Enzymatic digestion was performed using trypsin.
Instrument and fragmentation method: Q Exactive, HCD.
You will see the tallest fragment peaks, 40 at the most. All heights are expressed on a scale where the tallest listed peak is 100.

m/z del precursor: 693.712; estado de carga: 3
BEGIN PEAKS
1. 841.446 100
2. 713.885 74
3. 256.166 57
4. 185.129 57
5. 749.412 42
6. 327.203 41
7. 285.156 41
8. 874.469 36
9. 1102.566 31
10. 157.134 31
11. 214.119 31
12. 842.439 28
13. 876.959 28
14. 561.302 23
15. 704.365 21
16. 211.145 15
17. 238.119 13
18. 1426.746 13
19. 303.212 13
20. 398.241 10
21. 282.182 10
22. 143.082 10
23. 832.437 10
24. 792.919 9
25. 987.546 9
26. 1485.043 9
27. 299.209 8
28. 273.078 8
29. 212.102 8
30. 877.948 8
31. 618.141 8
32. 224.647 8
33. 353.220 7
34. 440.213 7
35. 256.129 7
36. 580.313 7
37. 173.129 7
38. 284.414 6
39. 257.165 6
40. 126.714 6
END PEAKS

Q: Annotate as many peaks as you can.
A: {"y2 +RK": 303.212, "y6": 704.365, "y8 +GI": 874.469, "y9 +I": 987.546, "y10 +D": 1102.566, "y13 +PNI": 1426.746, "y13++": 713.885, "y14++ +A": 749.412, "y15++ +S": 792.919, "y16++ +P": 841.446, "y17++ +A": 876.959, "b2 +LA": 185.129, "b3 +A": 256.166, "b4 +A": 327.203, "b5 +A": 398.241, "y16-H2O++": 832.437, "a2": 157.134, "a4": 299.209, "internal AA": 143.082, "internal PN": 212.102, "internal AAA": 214.119, "internal APS-H2O": 238.119, "internal APS": 256.129, "internal AAAA": 285.156, "internal PNID": 440.213}

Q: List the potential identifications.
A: LAAAAPSAPNIDIGITQGDRK - almost certain

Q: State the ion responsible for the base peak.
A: m/z 841.446 is due to y16++, that is, the last 16 residues (PSAPNIDIGITQGDRK), charge 2+.

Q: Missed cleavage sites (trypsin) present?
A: Missed after R20; count 1.

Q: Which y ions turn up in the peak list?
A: y2, y6, y8, y9, y10, y13, y14, y15, y16 and y17.

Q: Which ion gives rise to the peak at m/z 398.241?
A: The ion at m/z 398.241 is b5, corresponding to the first 5 residues (LAAAA), charge 1+.